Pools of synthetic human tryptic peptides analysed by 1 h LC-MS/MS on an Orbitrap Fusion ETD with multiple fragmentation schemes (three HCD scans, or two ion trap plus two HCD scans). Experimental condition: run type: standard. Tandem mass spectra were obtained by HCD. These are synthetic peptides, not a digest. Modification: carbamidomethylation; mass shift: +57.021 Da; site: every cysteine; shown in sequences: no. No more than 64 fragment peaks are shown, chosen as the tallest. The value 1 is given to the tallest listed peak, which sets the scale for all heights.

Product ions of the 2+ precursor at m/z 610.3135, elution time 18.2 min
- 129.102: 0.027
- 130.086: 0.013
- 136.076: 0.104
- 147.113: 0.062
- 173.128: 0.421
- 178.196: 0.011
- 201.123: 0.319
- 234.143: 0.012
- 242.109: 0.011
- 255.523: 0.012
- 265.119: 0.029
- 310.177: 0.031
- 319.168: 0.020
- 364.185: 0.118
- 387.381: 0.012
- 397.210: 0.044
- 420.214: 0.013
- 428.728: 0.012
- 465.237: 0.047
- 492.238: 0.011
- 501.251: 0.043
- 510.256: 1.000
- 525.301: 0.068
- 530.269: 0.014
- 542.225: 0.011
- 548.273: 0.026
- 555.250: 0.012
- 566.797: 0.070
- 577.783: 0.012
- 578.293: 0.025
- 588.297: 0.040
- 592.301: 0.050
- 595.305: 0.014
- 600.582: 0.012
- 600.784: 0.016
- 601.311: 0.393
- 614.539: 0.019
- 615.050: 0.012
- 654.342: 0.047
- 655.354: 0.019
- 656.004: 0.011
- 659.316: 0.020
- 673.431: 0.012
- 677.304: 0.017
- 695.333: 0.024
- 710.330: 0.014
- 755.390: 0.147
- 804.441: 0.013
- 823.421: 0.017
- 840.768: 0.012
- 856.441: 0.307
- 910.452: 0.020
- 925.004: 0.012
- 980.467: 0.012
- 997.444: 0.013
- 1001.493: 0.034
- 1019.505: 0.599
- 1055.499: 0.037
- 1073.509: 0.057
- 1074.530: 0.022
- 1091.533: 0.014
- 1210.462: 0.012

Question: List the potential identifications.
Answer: SIYTTEKSYK 0.99

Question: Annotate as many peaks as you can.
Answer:
510.256 y8++
1019.505 y8
173.128 a2
601.311 precursor-H2O++
201.123 b2
856.441 y7
755.390 y6
364.185 b3
136.076 imm Y
566.797 y9++
525.301 y4
147.113 y1
1073.509 b9
465.237 b4
654.342 y5
397.210 y3
501.251 y8-H2O++
1055.499 b9-H2O
1001.493 y8-H2O
310.177 y2
265.119 YT internal
129.102 y1-H2O
548.273 b5-H2O
695.333 b6
910.452 b8
319.168 y5-NH3++
677.304 b6-H2O
823.421 b7
420.214 y7-NH3++
130.086 y1-NH3
428.728 y7++

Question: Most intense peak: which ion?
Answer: mz=510.256; ion=y8++; description=the last 8 residues (YTTEKSYK), charge 2+

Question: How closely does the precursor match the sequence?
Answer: The calculated m/z comes out at 610.3139, for an error of -0.6 ppm.